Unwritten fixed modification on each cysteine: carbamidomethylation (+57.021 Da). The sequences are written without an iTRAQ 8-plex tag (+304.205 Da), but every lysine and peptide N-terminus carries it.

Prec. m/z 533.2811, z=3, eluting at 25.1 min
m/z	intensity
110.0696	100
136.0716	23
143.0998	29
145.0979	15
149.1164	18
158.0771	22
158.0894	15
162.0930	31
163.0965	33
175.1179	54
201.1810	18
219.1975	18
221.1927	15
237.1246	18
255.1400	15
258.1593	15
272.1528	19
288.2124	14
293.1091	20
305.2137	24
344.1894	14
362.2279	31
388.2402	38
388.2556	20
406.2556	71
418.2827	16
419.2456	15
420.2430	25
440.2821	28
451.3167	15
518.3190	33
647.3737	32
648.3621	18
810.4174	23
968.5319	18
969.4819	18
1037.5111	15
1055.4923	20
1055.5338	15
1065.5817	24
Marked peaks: 175.1179 is y1, 419.2456 is y3, 518.3190 is y4, 810.4174 is y6, 1055.5338 is y9, 406.2556 is b1, 344.1894 is b4 2+, 158.0894 is y1-NH3, 1037.5111 is y9-H2O, 110.0696 is H immonium, 305.2137 is whole tag
Leading candidate: THSGTYEVMLR
Estimated probability: 0.99
Lower-ranked matches: nothing close
Mods: only the fixed ones
Mass error: -1.4 ppm
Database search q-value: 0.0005
Protein: Myosin binding protein C3 (MYBPC3, A0ABI7YZK1)
Location: 1037-1047
Species: Felis catus
Residues whose order the peaks leave open: S3-G4, Y6-E7, M9-L10

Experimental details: The sample under study is from Felis catus. Sample conditions: time: 7 days post-infection. Proteins were subjected to digestion with trypsin. MS/MS acquired on TripleTOF 5600.